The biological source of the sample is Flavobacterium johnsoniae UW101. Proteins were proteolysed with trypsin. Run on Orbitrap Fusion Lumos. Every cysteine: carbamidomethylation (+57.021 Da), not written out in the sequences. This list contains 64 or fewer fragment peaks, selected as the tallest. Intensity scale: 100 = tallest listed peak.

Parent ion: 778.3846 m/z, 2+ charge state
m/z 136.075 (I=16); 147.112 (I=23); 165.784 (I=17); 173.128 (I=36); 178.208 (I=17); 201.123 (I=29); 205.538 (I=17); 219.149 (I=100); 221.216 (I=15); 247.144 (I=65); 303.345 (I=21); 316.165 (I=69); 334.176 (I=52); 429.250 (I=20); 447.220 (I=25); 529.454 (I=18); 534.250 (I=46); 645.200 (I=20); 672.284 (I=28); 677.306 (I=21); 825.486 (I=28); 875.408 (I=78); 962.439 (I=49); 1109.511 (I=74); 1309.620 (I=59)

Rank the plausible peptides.
#1 FVSIFSPTE[Methyl]SGADGK (90%)

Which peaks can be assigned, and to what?
147.112 is y1, 173.128 is int. SI-CO, 201.123 is int. SI, 219.149 is a2, 247.144 is b2, 316.165 is b3-H2O, 334.176 is b3, 429.250 is b4-H2O, 447.220 is y5, 534.250 is y6, 677.306 is y7, 875.408 is y9, 962.439 is y10, 1109.511 is y11, 1309.620 is y13